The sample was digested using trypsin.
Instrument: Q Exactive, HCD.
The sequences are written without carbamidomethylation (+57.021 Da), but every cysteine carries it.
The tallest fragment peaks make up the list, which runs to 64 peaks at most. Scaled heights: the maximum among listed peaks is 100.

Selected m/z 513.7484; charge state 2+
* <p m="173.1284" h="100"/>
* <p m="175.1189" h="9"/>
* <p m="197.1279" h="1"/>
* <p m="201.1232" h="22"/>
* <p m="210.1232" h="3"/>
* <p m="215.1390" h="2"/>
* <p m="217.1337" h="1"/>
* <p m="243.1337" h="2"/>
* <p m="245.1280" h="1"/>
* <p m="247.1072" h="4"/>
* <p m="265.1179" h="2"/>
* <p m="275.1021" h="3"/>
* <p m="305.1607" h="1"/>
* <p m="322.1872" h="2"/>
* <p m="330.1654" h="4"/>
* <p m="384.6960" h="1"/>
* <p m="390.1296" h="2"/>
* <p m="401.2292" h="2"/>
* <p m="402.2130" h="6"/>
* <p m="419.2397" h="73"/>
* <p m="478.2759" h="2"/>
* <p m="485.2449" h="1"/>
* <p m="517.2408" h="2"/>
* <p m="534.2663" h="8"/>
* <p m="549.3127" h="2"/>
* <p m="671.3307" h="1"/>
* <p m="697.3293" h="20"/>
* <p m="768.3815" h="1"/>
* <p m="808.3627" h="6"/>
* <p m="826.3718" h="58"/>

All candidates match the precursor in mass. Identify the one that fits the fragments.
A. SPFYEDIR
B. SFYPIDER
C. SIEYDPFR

Which one? C, SIEYDPFR. How many b and y ions does each candidate match? 1 for A, 1 for B and 8 for C.

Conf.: near certain
Peak labels: 175.1189 -> y1, 322.1872 -> y2, 419.2397 -> y3, 534.2663 -> y4, 697.3293 -> y5, 826.3718 -> y6, 201.1232 -> b2, 330.1654 -> b3, 305.1607 -> y2-NH3, 401.2292 -> y3-H2O, 402.2130 -> y3-NH3, 517.2408 -> y4-NH3, 808.3627 -> y6-H2O, 173.1284 -> a2, 215.1390 -> internal IE-CO, 217.1337 -> internal PF-CO, 243.1337 -> internal IE, 245.1280 -> internal PF